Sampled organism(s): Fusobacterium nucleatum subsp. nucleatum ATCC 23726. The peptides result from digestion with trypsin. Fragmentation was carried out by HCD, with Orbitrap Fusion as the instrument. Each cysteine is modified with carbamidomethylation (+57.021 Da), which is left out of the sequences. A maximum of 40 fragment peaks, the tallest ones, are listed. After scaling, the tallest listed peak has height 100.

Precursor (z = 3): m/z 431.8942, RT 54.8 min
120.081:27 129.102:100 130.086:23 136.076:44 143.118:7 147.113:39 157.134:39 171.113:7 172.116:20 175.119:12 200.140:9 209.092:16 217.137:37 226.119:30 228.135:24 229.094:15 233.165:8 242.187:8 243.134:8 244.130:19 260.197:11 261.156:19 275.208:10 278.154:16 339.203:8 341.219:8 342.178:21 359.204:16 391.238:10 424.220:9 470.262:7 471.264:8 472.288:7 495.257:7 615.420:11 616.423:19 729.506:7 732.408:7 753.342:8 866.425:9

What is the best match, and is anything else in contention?
ALDKLEEAYNK (0.99)

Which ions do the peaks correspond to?
* 129.102 = y1-H2O
* 136.076 = Imm-Y
* 147.113 = y1
* 157.134 = a2
* 130.086 = y1-NH3
* 261.156 = y2
* 244.130 = y2-NH3
* 424.220 = y3
* 866.425 = y7
* 753.342 = y6
* 495.257 = y4